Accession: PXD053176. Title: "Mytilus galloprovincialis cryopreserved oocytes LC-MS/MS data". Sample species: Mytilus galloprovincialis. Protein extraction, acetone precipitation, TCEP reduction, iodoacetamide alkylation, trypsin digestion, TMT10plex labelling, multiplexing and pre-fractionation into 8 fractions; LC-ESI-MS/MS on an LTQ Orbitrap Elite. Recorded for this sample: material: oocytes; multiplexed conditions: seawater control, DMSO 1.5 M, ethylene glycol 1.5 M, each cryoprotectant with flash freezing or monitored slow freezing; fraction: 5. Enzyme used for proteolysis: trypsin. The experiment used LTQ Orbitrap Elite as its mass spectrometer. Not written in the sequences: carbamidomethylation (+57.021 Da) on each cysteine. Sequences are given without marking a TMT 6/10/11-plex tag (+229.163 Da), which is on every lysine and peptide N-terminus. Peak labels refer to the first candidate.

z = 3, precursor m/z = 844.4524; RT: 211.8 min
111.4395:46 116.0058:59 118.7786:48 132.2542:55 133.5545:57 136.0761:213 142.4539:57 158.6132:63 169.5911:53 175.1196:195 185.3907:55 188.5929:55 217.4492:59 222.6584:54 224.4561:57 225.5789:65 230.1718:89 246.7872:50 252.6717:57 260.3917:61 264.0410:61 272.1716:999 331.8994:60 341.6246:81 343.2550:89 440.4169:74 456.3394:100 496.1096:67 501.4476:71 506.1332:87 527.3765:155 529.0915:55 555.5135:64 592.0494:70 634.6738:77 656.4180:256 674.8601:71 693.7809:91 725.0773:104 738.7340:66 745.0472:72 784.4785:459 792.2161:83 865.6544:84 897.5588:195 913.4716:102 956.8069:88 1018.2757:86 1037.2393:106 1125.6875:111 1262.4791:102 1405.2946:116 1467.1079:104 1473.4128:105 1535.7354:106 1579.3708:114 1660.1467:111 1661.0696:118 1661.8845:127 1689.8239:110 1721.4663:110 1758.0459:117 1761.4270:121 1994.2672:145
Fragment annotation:
* 175.12 = y1
* 272.17 = y2
* 913.47 = y9
* 343.26 = b1
* 456.34 = b2
* 527.38 = b3
* 656.42 = b4
* 784.48 = b5
* 897.56 = b6
* 136.08 = Imm-Y
* 230.17 = intact tag
Rank 1: LLAEQLYENAMIGAGLLDDPR
Match confidence: highly likely
Modifications: only the fixed ones
Chemical formula: C109[13C]4H184N27[15N]O35S
Error: +2.0 ppm
Explained intensity: 40%
Bond coverage: 9 of 20
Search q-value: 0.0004
Observed mass: 2530.335 Da
Order not shown by the fragments: Y7-I12, G13-D19